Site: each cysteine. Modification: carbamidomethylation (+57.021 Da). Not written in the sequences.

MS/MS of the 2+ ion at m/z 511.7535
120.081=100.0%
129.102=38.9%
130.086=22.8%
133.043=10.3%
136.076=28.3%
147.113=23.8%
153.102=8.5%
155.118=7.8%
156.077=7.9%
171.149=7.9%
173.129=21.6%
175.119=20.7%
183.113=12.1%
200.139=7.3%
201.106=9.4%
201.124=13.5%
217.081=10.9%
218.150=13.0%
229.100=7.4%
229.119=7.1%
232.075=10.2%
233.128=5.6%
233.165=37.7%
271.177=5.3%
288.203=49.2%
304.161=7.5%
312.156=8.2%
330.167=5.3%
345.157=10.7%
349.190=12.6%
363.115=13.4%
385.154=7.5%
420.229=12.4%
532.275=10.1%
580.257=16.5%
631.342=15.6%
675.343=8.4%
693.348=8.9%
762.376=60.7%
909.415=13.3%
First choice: LSELCAMAK, very high
Elemental formula: C42H75N11O14S2
Share of listed intensity explained: 38%
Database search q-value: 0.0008
Order not shown by the fragments: none
Assigned peaks: 129.102 y1-H2O, 130.086 y1-NH3, 133.043 Imm-C(cam), 147.113 y1, 173.129 a2, 183.113 b2-H2O, 200.139 y2-H2O, 201.124 b2, 218.150 y2, 312.156 b3-H2O, 330.167 b3, 345.157 LCA internal, 349.190 y3, 363.115 CAM internal, 420.229 y4, 580.257 y5, 693.348 y6, 909.415 y8

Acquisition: Peptides were produced with trypsin as the protease. Measurements were performed with Q Exactive as the instrument.